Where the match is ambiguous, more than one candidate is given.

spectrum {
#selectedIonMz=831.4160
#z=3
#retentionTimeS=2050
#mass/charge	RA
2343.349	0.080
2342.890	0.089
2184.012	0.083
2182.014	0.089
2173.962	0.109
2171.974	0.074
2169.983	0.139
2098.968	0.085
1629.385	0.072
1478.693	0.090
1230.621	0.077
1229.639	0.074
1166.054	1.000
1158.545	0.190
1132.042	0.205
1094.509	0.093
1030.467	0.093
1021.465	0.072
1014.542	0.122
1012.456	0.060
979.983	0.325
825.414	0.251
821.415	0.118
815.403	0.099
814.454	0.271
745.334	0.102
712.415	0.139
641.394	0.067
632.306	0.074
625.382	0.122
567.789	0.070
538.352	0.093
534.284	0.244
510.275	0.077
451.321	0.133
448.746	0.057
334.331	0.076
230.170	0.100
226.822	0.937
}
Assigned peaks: y_1 +K[+304.2071] at 451.321 | y_2 +S at 538.352 | y_3 +S at 625.382 | y_4 +S at 712.415 | y_8 at 1014.542 | y_10 +SQ at 1229.639 | y_13 2+ +RDE at 815.403 | y_16 2+ +SIE at 979.983 | b_2 +[+304.2071]-ND at 534.284 | b_6 2+ at 510.275 | b_7 2+ +D at 567.789 | b_8 2+ +E at 632.306 | b_10 +SQ at 1478.693 | b_17 2+ at 1021.465 | b_17-H2O 2+ at 1012.456 | precursor-H2O 3+ at 825.414
Ranked matches: {"[+304.2071]-NDSIERDESQGGSTSSSK[+304.2071]": "99%"}
Chemical formula: C87[13C]14H168N26[15N]4O42
Error: -0.9 ppm
Bonds covered: 10 of 17
Organism: Bdellovibrio bacteriovorus
Neutral mass: 2491.226 Da
Order not fixed by the main ion series: N1-D2, S3-E5, S9-Q10, G11-T14

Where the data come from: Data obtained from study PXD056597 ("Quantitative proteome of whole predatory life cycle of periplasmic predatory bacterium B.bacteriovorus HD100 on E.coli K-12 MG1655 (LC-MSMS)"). Taxon: Bdellovibrio bacteriovorus HD100. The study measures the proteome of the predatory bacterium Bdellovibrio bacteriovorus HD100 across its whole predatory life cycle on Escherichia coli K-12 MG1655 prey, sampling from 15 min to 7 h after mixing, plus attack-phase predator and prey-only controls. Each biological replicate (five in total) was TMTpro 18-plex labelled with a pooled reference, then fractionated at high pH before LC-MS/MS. The sample: strain: HD100 and K-12 MG1655; material: cell pellet; genotype: wild type; medium: Ca/HEPES buffer. Protein cleavage by trypsin. Measured on Orbitrap Fusion Lumos.